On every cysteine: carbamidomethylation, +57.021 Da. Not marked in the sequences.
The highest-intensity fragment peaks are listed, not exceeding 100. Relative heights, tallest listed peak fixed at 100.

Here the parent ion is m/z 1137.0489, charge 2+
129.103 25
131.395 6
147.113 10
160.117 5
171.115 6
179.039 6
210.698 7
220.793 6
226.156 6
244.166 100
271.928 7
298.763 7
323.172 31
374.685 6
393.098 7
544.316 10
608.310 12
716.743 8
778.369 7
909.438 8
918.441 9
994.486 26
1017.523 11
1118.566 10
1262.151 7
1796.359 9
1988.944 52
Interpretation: VADPGPASTGSNTTASDSLGGSVPK
Probability: 90%
Formula: C93H153N27O39
Monoisotopic mass: 2272.0819 Da
Precursor error: +0.6 ppm
Share of listed intensity explained: 63%
Bonds covered: 8 of 24
Order not shown by the fragments: V1-A2, P4-A7, S8-T13, A15-L19, G20-V23
Peaks accounted for: y1 (147.113), y2 (244.166), y6 (544.316), y11 (1017.523), y12 (1118.566), y22 2+ (994.486), b2 (171.115), b7 (608.310), y1-H2O (129.103), y2-H2O (226.156), b9-H2O (778.369), int(PGPA) (323.172)

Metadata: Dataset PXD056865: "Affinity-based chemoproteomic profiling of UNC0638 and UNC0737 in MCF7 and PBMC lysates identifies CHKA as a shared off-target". The biological material was derived from Homo sapiens. Experimental condition: strain: MCF7; material: whole cell lysate; extract: affinity pull-down on immobilised UNC0965 (biotinylated UNC0638). Protein digestion was performed with trypsin. Data were collected on Q Exactive. These are deconvoluted peaks, so an ion of higher charge, the precursor included, can appear at its 1+ m/z.